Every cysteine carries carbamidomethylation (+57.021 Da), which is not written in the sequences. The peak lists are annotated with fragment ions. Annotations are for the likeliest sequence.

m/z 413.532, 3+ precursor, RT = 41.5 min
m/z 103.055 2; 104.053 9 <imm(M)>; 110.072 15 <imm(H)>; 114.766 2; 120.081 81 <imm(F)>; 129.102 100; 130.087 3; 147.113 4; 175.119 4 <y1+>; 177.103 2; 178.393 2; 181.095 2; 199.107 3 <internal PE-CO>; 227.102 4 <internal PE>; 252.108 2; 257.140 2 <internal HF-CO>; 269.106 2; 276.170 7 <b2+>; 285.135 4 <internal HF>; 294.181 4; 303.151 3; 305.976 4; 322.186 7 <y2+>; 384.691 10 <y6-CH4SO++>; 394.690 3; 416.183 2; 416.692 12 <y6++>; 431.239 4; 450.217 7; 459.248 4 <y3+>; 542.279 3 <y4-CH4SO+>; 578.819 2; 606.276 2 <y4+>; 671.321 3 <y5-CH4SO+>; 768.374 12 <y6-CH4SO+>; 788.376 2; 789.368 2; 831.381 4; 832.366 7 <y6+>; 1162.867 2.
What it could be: {"FKMPEM[Oxidation]HFR": "very high"}
Theoretical neutral mass: 1237.5736 Da
Backbone bonds with an ion: 6 of 8
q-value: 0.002
Protein match: Neuroblast differentiation-associated protein AHNAK (AHNAK, Q09666)
Neutral mass: 1237.574 Da
Stretches of unproven order: F1-K2, P4-E5

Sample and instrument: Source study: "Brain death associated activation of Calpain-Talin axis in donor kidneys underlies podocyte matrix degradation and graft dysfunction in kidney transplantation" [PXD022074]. Taxonomy: Homo sapiens. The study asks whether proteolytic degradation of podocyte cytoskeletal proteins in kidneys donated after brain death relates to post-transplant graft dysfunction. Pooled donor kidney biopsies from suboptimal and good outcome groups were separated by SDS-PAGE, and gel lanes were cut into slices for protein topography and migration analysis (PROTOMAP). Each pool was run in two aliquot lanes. Experimental condition: run type: fraction series; material: kidney cortex biopsy, pooled; fraction: gel slice 01. Peptides were produced with trypsin as the protease. Measurements were performed with Q Exactive HF as the instrument.